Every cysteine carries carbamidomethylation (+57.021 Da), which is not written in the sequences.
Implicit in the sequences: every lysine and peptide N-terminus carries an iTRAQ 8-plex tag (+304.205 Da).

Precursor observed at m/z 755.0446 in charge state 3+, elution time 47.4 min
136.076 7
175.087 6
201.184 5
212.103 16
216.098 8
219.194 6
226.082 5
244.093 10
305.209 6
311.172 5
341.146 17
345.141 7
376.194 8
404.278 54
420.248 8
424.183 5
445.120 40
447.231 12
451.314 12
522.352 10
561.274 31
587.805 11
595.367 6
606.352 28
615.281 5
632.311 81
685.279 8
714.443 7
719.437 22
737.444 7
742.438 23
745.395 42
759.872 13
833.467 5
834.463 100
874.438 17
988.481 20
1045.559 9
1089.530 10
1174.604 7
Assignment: VW[Oxidation]LDPNETNEIANANSR
Conf.: very likely, 90%
Chemical formula: C89[13C]7H151N28[15N]O34
Error: -2.8 ppm
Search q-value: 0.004
Protein match: Large ribosomal subunit protein eL19 (Rpl19, P84100)
Location: 22-38
Measured neutral mass: 2262.112 Da
Fragment matches: 834.463 b4, 632.311 y6, 404.278 b1, 745.395 y7, 561.274 y5, 606.352 b2, 719.437 b3, 988.481 y9, 874.438 y8, 341.146 int(PNE), 212.103 int(PN), 447.231 y4, 244.093 int(NE), 1089.530 y10, 1045.559 b6, 216.098 int(TN), 685.279 int(PNETNE), 376.194 y3, 1174.604 b7, 345.141 int(NET), 305.209 intact tag, 615.281 y6-NH3, 226.082 int(NE-H2O)

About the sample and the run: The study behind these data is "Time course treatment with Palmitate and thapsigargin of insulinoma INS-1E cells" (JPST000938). The sample was obtained from Rattus rattus. Protein cleavage by trypsin. Acquisition details: instrument LTQ Orbitrap Velos, fragmentation HCD.